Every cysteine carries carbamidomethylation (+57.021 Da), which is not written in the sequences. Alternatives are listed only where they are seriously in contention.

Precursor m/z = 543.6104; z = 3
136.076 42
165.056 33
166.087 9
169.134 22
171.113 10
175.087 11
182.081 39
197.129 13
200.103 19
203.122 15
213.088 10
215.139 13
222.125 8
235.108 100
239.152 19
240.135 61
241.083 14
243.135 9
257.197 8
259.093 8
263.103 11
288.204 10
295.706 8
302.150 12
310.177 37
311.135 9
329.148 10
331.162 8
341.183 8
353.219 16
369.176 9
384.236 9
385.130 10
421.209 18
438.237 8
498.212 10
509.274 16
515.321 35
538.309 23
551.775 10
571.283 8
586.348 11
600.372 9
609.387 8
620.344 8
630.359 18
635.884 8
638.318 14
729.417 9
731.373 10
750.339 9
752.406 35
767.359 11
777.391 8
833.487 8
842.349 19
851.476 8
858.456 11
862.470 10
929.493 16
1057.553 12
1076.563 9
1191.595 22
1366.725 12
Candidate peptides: {"DFKKTLEEEAQKY": "99%"}
Formula: C73H113N17O25
Calculated mass: 1627.8094 Da
Mass error: +0.0 ppm
Explained intensity: 37%
Bonds covered: 8 of 12
From protein: Perilipin-1 homolog (plin-1, A8WHP8)
Location: 284-296
Taxon: Caenorhabditis elegans
Residues whose order the peaks leave open: D1-F2, K3-T5, L6-E7
Peak assignments:
ion	m/z
imm. Y	136.076
y1	182.081
a2	235.108
b2	263.103
y2	310.177
internal EAQ-18	311.135
internal EAQ	329.148
y3-17	421.209
y3	438.237
y4	509.274
b9-18^2+	551.775
b5	620.344
y5	638.318
y6-17	750.339
y6	767.359
b7	862.470
b10	1191.595
y11	1366.725

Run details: This sample is of Caenorhabditis elegans origin. Recorded for this sample: strain: syp-4::ha(ie29); gfp::cosa-1(meIs8); genotype: HA-tagged SYP-4, GFP-tagged COSA-1; material: meiotic nuclei from germline; time: young adult (48 hours after L1); medium: peptone-enriched nematode growth medium with E. coli OP50; treatment: bait: anti-HA antibody (SYP-4::HA); extract: anti-HA immunoprecipitation, in-gel digestion. Proteins were digested with chymotrypsin.